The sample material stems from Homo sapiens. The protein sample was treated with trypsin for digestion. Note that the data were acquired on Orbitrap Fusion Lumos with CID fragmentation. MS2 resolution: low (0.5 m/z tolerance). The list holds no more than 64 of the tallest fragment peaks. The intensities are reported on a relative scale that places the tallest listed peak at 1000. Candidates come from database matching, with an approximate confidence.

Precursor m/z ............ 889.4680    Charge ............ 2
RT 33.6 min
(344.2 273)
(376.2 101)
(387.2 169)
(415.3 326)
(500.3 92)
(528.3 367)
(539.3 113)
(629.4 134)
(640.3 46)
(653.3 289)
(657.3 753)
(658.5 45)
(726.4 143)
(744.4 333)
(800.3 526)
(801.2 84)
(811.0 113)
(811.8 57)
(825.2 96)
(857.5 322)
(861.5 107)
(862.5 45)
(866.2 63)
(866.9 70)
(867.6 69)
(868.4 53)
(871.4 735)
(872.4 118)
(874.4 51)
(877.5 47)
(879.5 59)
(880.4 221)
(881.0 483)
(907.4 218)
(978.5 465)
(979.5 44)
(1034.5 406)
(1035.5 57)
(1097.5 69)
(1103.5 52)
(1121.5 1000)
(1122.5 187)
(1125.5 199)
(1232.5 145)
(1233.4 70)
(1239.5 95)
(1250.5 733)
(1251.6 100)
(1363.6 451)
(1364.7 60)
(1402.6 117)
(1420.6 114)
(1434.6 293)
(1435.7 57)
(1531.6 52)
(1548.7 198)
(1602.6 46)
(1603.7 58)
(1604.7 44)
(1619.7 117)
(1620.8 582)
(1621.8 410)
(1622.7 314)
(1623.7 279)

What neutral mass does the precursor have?
It is 1776.921 Da, since (m/z − 1.00728) × 2 gives that value.

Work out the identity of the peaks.
b1: 344.2
y1: 376.2
a2: 387.2
b2: 415.3
a3: 500.3
b3: 528.3
y2: 539.3
a4: 629.4
b4-NH3: 640.3
y3: 653.3
b4: 657.3
b4 M+1: 658.5
b5-H2O: 726.4
b5: 744.4
y4: 800.3
y4 M+1: 801.2
y5: 871.4
y5 M+1: 872.4
a6: 879.5
precursor-H2O++: 880.4
b6: 907.4
b7: 978.5
b7 M+1: 979.5
y6: 1034.5
y6 M+1: 1035.5
a8: 1097.5
y7-H2O: 1103.5
y7: 1121.5
y7 M+1: 1122.5
b8: 1125.5
y8-H2O: 1232.5
y8-H2O M+1: 1233.4
b9: 1239.5
y8: 1250.5
y8 M+1: 1251.6
y9: 1363.6
y9 M+1: 1364.7
b10: 1402.6
y10: 1434.6
y10 M+1: 1435.7

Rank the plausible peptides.
(tmt)-NALESYAFNM(diox)K(tmt)
Estimated probability: 90%
Other candidates: none